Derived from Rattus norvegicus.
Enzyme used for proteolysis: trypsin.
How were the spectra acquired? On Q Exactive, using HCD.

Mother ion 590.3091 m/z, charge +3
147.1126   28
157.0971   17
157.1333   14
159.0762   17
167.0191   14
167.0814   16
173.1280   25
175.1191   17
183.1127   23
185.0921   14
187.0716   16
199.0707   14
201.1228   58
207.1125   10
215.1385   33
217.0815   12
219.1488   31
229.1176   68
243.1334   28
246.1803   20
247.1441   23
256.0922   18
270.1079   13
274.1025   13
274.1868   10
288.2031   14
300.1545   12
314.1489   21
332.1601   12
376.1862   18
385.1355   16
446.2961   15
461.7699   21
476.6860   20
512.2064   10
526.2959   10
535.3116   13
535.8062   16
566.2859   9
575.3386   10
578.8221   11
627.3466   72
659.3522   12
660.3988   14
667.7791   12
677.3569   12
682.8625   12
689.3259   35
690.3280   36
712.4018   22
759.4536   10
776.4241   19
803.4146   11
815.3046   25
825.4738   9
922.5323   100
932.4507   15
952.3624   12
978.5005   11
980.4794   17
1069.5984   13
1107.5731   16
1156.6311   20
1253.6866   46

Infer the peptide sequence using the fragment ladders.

From precursor m/z 590.3091 and charge 3+, the neutral mass comes to 1767.905 Da.

y series, C-terminal end first, starting from the mass of water plus a proton (19.018):
y1 147.1126: +128.0948 = K
y2 246.1803: +99.0677 = V
y4 446.2961: +200.1158 = a gap that may be L/I + S, or T + V (this step gives no order)
y5 575.3386: +129.0425 = E
y6 712.4018: +137.0632 = H
y7 825.4738: +113.0720 = L/I
y8 922.5323: +97.0585 = P
y9 1069.5984: +147.0661 = F
y10 1156.6311: +87.0327 = S
y11 1253.6866: +97.0555 = P
Gap between the last y ion and the whole peptide (MH+): 515.23 = a stretch that the mass alone does not identify

b series | from N-terminus | start H+ (1.007):
b2 229.1176: +228.1103 = a gap that may be D + L/I, or E + V, or M + P (this step gives no order)
b3 300.1545: +71.0369 = A

Between the cleavages of b 300.1545 and y 1253.6866, by the precursor mass: 216.08 = a gap that may be C + L/I, or D + T, or E + S (this step gives no order)

So far the sequence reads {228.1103}A{216.08}PSFPLHE{200.1158}VK, with masses in place of the unread parts. L = Leu or Ile.

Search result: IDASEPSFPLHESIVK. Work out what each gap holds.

ID accounts for the 228.1103 gap (calc. 228.111).
SE accounts for the 216.08 gap (calc. 216.075).
SI accounts for the 200.1158 gap (calc. 200.116).
The peptide's calculated mass is 1767.904 Da.

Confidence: secure
Ions assigned:
y1: 147.1126
int PS-CO: 157.0971
int AS: 159.0762
int PS-H2O: 167.0814
int PS: 185.0921
int DA: 187.0716
int SE-H2O: 199.0707
a2: 201.1228
y4-NH3^2: 215.1385
int SE: 217.0815
b2: 229.1176
y2: 246.1803
int DAS-H2O: 256.0922
int DAS: 274.1025
b3: 300.1545
int PSF-H2O: 314.1489
int PSF: 332.1601
y4: 446.2961
y8^2: 461.7699
y9-H2O^2: 526.2959
y5: 575.3386
y10^2: 578.8221
y11^2: 627.3466
int PLHESI: 677.3569
y12-H2O^2: 682.8625
y6: 712.4018
y7: 825.4738
y8: 922.5323
y9: 1069.5984
y10: 1156.6311
y11: 1253.6866